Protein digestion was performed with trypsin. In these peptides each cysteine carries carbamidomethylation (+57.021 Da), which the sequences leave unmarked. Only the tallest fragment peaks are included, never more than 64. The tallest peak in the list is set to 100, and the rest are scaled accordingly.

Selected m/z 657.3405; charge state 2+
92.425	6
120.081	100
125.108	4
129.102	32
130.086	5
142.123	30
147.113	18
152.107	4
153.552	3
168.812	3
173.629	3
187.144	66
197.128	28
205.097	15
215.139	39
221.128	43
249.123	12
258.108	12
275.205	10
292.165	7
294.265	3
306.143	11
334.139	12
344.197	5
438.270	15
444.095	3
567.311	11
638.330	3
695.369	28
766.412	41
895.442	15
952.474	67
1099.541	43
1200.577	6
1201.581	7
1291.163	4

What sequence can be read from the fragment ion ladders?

With a charge of 2+, the precursor at m/z 657.3405 amounts to 1312.666 Da as a neutral molecule.

y-ion ladder, read starting at the C-terminus, from H2O plus a proton (19.018):
y1 147.113: +128.095 = K
y2 275.205: +128.092 = K
y3 438.270: +163.065 = Y
y4 567.311: +129.041 = E
y? 695.369: +128.058 = a mass that would fit Q, or A + G
y? 766.412: +71.043 = A
y? 895.442: +129.030 = E
y? 952.474: +57.032 = G
y? 1099.541: +147.067 = F
y? 1200.577: +101.036 = T
Remainder from the last y ion to MH+: 113.10 = L/I

That gives LTFGEA(128.058 Da)EYKK; these steps do not settle the rest. L stands for leucine or isoleucine, which have the same mass.

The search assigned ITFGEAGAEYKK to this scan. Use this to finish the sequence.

GA weighs 128.059, for the gap of 128.058.
The whole peptide comes to 1312.666 Da, against 1312.666 measured.

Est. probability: 0.99
Ion assignments: 120.081 immonium F, 129.102 y_1-H2O, 130.086 y_1-NH3, 147.113 y_1, 187.144 a_2, 197.128 b_2-H2O, 205.097 int(FG), 215.139 b_2, 221.128 int(TF-CO), 249.123 int(TF), 258.108 int(GEA), 275.205 y_2, 292.165 int(YK), 306.143 int(TFG), 334.139 int(FGE), 344.197 b_3-H2O, 438.270 y_3, 567.311 y_4, 695.369 y_6, 766.412 y_7, 895.442 y_8, 952.474 y_9, 1099.541 y_10, 1200.577 y_11, 1201.581 y_11 isotope